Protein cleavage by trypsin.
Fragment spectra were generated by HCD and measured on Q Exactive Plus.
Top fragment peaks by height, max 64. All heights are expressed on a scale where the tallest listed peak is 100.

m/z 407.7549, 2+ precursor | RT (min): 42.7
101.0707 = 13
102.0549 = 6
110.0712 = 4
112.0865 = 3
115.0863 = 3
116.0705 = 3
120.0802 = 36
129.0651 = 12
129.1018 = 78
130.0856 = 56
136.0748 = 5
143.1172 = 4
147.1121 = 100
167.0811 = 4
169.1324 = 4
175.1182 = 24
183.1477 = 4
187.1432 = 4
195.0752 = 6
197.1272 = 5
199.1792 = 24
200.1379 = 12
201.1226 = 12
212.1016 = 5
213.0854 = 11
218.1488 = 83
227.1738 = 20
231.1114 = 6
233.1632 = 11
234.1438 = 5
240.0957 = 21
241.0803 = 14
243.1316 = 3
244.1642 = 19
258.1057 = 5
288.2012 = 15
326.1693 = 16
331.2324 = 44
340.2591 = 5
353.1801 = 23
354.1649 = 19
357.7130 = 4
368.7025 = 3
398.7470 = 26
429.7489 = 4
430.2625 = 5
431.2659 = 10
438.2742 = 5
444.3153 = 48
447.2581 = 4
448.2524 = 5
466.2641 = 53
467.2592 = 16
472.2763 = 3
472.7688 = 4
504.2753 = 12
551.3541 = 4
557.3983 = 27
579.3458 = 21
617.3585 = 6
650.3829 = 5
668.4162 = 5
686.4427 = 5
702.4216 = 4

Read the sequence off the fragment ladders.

The precursor m/z of 407.7549 at charge 2+ translates to a neutral mass of 813.495 Da.

We read the y series from the C-terminus, starting from water plus a proton (19.018):
y1 147.1121: +128.0943 = K
y2 218.1488: +71.0367 = A
y3 331.2324: +113.0836 = L/I
y4 444.3153: +113.0829 = L/I
y5 557.3983: +113.0830 = L/I
y6 686.4427: +129.0444 = E
From the final y ion to the full peptide (MH+): 128.06 = Q

For the matched peptide, QEILIAK, the calculated mass is 813.496 Da. Note that the steps do not separate L from I.

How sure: 0.99
Explained peaks: a(1) = 101.0707 | imm E = 102.0549 | y(1)-18 = 129.1018 | y(1)-17 = 130.0856 | y(1) = 147.1121 | int(IL-28) = 199.1792 | y(2)-18 = 200.1379 | y(2)-17 = 201.1226 | y(2) = 218.1488 | int(IL) = 227.1738 | b(2)-18 = 240.0957 | b(2)-17 = 241.0803 | int(EI) = 243.1316 | b(2) = 258.1057 | y(3) = 331.2324 | int(ILI) = 340.2591 | b(3)-18 = 353.1801 | b(3)-17 = 354.1649 | prec-18^2 = 398.7470 | y(4) = 444.3153 | b(4)-18 = 466.2641 | y(5) = 557.3983 | b(5)-18 = 579.3458 | b(6)-18 = 650.3829 | y(6) = 686.4427